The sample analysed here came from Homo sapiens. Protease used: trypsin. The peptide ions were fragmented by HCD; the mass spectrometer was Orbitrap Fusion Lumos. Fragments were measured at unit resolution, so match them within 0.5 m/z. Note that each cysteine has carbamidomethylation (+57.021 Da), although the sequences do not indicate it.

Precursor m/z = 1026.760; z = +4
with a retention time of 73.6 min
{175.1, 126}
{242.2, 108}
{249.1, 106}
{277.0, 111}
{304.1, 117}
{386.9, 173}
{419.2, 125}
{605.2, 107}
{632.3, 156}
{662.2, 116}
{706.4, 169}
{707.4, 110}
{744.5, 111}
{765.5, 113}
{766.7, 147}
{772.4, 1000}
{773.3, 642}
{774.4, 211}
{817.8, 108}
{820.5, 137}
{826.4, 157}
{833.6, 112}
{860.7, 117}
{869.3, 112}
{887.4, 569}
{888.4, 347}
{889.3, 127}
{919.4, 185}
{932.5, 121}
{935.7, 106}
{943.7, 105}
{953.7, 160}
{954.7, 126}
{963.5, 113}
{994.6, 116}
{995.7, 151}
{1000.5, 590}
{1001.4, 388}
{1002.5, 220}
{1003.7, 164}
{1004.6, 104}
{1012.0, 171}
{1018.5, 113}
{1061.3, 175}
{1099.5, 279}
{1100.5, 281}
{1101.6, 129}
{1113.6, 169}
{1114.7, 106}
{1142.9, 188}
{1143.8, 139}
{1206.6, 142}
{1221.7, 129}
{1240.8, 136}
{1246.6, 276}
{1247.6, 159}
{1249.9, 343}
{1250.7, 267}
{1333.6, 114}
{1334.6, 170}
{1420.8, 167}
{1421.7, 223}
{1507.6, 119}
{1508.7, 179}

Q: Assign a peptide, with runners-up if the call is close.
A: LYLKNPDKEDLGTYSVSVSDTDGVSSSFVLDPEELER, highly likely, 90%

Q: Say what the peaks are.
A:
772.4 y6
773.3 y6 isotope
1000.5 y8
887.4 y7
1001.4 y8 isotope
888.4 y7 isotope
1249.9 b23++
1099.5 y9
1246.6 y10
386.9 y6++
1012.0 b18++
1420.8 y12 or b27-H2O++
953.7 b27+++ or b17-H2O++
1247.6 y10 isotope
826.4 b7-H2O or b14++
632.3 b5
1240.8 b23-H2O++
175.1 y1
1507.6 y13
304.1 y2
1333.6 y11
869.3 b15++ or y7-H2O
833.6 b23+++
744.5 b13++
277.0 b2
249.1 a2

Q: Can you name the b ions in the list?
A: b2, b5, b13, b18 and b23.